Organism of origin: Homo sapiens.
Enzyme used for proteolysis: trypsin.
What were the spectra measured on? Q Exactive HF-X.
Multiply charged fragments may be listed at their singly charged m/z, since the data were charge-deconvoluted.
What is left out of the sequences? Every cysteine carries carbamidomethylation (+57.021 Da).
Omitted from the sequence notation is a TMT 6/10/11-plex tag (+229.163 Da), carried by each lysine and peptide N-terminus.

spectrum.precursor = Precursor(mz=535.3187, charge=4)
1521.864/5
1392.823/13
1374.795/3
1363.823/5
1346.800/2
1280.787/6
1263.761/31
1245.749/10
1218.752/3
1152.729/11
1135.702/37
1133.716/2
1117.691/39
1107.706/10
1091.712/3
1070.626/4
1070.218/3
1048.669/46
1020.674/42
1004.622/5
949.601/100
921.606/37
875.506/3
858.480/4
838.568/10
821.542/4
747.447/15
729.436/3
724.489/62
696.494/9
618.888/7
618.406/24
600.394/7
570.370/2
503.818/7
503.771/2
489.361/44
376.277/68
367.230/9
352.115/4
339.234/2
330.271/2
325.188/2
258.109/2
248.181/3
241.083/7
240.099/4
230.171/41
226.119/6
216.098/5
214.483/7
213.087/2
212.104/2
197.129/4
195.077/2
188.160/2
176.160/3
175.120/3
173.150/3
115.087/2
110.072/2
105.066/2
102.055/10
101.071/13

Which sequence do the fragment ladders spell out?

Given a precursor m/z of 535.3187 and a charge of 4+, the neutral mass equals 2137.246 Da.

y series | from C-terminus | start H2O + H+ (19.018):
y1 376.277: +357.259 = K(+229.16)
y2 489.361: +113.084 = L/I
y3 618.406: +129.045 = E
y4 747.447: +129.041 = E
y5 875.506: +128.059 = Q
From the end of the y ladder to the whole peptide (MH+): 1262.75 = residues left unassigned

b series, read from the N-terminus, beginning at a proton (1.007):
b1 367.230: +366.223 = H with the terminal +229.16
b2 724.489: +357.259 = K(+229.16)
b3 821.542: +97.053 = P
b4 949.601: +128.059 = Q
b5 1048.669: +99.068 = V
b6 1135.702: +87.033 = S
b7 1263.761: +128.059 = Q

Calculated mass 2137.246 Da; matched peptide HKPQVSQQEELK. Caveat: nothing in these steps tells L from I.

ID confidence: 0.99
Annotation:
| m/z | ion |
|---|---|
| 376.277 | y(1) |
| 489.361 | y(2) |
| 618.406 | y(3) |
| 747.447 | y(4) |
| 875.506 | y(5) |
| 367.230 | b(1) |
| 724.489 | b(2) |
| 821.542 | b(3) |
| 949.601 | b(4) |
| 1048.669 | b(5) |
| 1135.702 | b(6) |
| 1263.761 | b(7) |
| 600.394 | y(3)-H2O |
| 729.436 | y(4)-H2O |
| 858.480 | y(5)-NH3 |
| 1117.691 | b(6)-H2O |
| 1245.749 | b(7)-H2O |
| 1374.795 | b(8)-NH3 |
| 339.234 | a(1) |
| 696.494 | a(2) |
| 921.606 | a(4) |
| 1020.674 | a(5) |
| 1107.706 | a(6) |
| 216.098 | int. SQ |
| 226.119 | int. PQ |
| 240.099 | int. QE-H2O |
| 258.109 | int. QE |
| 325.188 | int. PQV |
| 101.071 | imm Q |
| 102.055 | imm E |
| 110.072 | imm H |
| 230.171 | tag ion |